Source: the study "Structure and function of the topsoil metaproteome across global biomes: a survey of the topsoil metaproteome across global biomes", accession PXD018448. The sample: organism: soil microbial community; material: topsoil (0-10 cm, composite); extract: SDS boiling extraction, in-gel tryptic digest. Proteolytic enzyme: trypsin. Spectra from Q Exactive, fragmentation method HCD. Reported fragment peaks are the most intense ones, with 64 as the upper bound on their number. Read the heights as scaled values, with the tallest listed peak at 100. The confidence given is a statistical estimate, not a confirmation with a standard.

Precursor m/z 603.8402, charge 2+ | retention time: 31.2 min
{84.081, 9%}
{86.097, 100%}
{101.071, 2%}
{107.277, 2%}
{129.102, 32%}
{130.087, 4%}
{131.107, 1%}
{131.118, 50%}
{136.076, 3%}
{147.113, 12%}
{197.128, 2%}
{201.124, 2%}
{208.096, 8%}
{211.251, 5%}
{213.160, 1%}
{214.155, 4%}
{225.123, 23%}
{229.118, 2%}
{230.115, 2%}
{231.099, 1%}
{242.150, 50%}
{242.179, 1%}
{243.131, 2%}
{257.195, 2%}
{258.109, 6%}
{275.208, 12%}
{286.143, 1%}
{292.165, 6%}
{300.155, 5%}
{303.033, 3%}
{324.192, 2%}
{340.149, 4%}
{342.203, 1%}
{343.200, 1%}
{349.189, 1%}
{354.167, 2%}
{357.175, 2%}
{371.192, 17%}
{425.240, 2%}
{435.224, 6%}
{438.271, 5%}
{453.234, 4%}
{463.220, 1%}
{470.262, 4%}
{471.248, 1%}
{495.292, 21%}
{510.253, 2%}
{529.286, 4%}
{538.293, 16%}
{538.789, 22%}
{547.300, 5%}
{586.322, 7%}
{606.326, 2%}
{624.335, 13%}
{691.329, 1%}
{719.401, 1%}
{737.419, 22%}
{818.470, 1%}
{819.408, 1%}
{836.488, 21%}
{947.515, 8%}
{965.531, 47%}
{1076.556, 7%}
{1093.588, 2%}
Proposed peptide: LQEVLEGYKK - 0.99
Precursor error: +0.2 ppm; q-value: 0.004; Specificity: one end was not made by the enzyme
Explained peaks:
{84.081, 9%} immonium K-NH3
{86.097, 100%} immonium L/I
{101.071, 2%} immonium Q
{107.277, 2%} none
{129.102, 32%} y1-H2O
{130.087, 4%} y1-NH3
{131.107, 1%} none
{131.118, 50%} none
{136.076, 3%} immonium Y
{147.113, 12%} y1
{197.128, 2%} none
{201.124, 2%} int. EV-CO
{208.096, 8%} none
{211.251, 5%} none
{213.160, 1%} int. VL
{214.155, 4%} a2
{225.123, 23%} b2-NH3
{229.118, 2%} int. EV
{230.115, 2%} int. QE-CO
{231.099, 1%} none
{242.150, 50%} b2
{242.179, 1%} none
{243.131, 2%} none
{257.195, 2%} y2-H2O
{258.109, 6%} int. QE
{275.208, 12%} y2
{286.143, 1%} none
{292.165, 6%} int. YK
{300.155, 5%} int. LEG
{303.033, 3%} none
{324.192, 2%} int. EVL-H2O
{340.149, 4%} none
{342.203, 1%} int. EVL
{343.200, 1%} a3
{349.189, 1%} int. GYK
{354.167, 2%} b3-NH3
{357.175, 2%} int. QEV
{371.192, 17%} b3
{425.240, 2%} none
{435.224, 6%} none
{438.271, 5%} y3
{453.234, 4%} b4-NH3
{463.220, 1%} int. LEGY
{470.262, 4%} b4
{471.248, 1%} int. EVLE
{495.292, 21%} y4
{510.253, 2%} none
{529.286, 4%} none
{538.293, 16%} y9-H2O++
{538.789, 22%} y9-NH3++
{547.300, 5%} y9++
{586.322, 7%} none
{606.326, 2%} y5-H2O
{624.335, 13%} y5
{691.329, 1%} none
{719.401, 1%} none
{737.419, 22%} y6
{818.470, 1%} y7-H2O
{819.408, 1%} none
{836.488, 21%} y7
{947.515, 8%} y8-H2O
{965.531, 47%} y8
{1076.556, 7%} y9-NH3
{1093.588, 2%} y9